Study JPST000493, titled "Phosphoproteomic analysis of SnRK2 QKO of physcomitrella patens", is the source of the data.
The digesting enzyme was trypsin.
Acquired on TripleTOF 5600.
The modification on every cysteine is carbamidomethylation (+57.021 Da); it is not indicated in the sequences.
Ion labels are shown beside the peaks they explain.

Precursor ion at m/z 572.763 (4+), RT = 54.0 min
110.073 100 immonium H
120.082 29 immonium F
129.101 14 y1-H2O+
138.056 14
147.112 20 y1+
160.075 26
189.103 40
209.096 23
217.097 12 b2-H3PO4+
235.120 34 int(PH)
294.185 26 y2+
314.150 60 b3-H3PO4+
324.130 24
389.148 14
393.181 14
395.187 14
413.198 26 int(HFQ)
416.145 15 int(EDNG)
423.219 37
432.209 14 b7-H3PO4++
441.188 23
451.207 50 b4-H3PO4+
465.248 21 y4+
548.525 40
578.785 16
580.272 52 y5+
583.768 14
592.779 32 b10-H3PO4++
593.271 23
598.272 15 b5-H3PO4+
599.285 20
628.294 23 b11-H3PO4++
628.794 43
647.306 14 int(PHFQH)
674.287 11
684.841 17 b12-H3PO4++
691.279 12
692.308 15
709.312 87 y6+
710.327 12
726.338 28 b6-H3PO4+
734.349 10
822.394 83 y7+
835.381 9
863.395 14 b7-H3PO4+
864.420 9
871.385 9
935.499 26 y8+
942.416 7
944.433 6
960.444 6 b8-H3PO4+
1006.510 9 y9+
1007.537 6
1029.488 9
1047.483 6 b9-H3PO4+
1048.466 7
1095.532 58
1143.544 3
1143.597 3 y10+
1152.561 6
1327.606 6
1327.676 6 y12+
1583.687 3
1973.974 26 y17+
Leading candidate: S(ph)FPHFQHPSHALLEDNGFK
P(correct): 99%
Next best: none close
Intensity explained: 60% | Cleavages seen: 11 of 18 | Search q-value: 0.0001